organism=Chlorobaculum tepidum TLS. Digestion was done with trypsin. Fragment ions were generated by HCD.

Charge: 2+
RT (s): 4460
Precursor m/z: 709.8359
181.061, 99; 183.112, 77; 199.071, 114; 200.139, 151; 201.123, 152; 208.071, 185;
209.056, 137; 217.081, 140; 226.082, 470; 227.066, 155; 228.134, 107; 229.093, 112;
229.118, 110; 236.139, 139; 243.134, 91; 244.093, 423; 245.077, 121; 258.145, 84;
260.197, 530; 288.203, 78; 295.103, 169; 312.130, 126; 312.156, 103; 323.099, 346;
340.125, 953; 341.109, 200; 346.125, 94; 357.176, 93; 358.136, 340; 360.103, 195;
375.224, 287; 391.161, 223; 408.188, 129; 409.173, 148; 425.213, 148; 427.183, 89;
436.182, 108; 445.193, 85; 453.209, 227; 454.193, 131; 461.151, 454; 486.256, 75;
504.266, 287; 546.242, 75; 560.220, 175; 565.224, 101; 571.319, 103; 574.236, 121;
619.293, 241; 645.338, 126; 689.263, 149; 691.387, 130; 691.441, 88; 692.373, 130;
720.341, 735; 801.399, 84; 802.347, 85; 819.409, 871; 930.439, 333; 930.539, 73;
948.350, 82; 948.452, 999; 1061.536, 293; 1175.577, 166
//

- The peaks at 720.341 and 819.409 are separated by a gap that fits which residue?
  The gap comes to 99.068. The residue that fits is valine (V), residue mass 99.068.

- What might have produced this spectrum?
  ENNLEVTDEDIK
Match confidence: near certain
Next best: none

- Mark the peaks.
  183.112 int VT-H2O, 199.071 int TD-H2O, 200.139 int NL-CO, 201.123 int VT, 217.081 int TD, 226.082 b2-H2O, 227.066 b2-NH3, 228.134 int NL, 229.093 int NN, 229.118 int EV, 243.134 int LE, 244.093 b2, 245.077 int DE, 260.197 y2, 340.125 b3-H2O, 341.109 b3-NH3, 346.125 int TDE, 357.176 int NLE, 358.136 b3, 360.103 int DED, 375.224 y3, 445.193 int EVTD, 453.209 b4-H2O, 454.193 b4-NH3, 461.151 int TDED, 486.256 y4-H2O, 504.266 y4, 619.293 y5, 720.341 y6, 801.399 y7-H2O, 819.409 y7, 930.439 y8-H2O, 948.452 y8, 1061.536 y9, 1175.577 y10

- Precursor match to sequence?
  Error in ppm: 0.0 (calculated m/z 709.8359).

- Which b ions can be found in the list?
  b2 and b3.